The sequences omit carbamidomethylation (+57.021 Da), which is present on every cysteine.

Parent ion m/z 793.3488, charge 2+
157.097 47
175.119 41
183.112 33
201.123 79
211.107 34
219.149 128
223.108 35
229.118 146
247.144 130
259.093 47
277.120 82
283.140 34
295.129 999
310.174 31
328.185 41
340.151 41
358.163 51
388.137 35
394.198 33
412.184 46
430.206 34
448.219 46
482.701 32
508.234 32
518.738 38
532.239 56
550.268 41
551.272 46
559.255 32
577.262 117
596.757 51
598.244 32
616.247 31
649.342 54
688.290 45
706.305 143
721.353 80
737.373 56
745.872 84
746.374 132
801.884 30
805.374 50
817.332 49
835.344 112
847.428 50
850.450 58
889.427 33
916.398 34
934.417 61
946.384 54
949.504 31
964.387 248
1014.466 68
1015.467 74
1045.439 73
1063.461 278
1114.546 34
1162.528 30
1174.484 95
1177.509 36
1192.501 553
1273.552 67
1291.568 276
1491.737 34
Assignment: GDKFEEEEVEVFE
P(correct): 99%
Runners-up: n/a
PTMs: none
Formula: C70H100N14O28
Calculated mass: 1584.6831 Da
Protein match: MPN domain-containing protein (aq_1691, O67597)
Stretches of unproven order: G1-F4, F12-E13
Peak annotations: internal-EV-CO = 201.123, internal-EV-H2O = 211.107, internal-VF-CO = 219.149, internal-EV = 229.118, internal-VF = 247.144, internal-EE = 259.093, y2-H2O = 277.120, b3-H2O = 283.140, y2 = 295.129, internal-VEV-H2O = 310.174, internal-VEV = 328.185, internal-EEV-H2O = 340.151, internal-EEV = 358.163, internal-EEE = 388.137, y3 = 394.198, b4-H2O = 430.206, b4 = 448.219, b8(2+) = 482.701, b9(2+) = 532.239, b5-H2O = 559.255, b5 = 577.262, b10(2+) = 596.757, b6-H2O = 688.290, b6 = 706.305, b7-H2O = 817.332, b7 = 835.344, b8-H2O = 946.384, b8 = 964.387, b9-H2O = 1045.439, b9 = 1063.461, b10-H2O = 1174.484, b10 = 1192.501, b11-H2O = 1273.552, b11 = 1291.568

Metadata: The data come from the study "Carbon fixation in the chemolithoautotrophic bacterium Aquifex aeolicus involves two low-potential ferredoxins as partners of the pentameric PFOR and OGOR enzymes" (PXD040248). Material from Aquifex aeolicus was analysed. The digest was prepared with trypsin. Instrument: Q Exactive, HCD.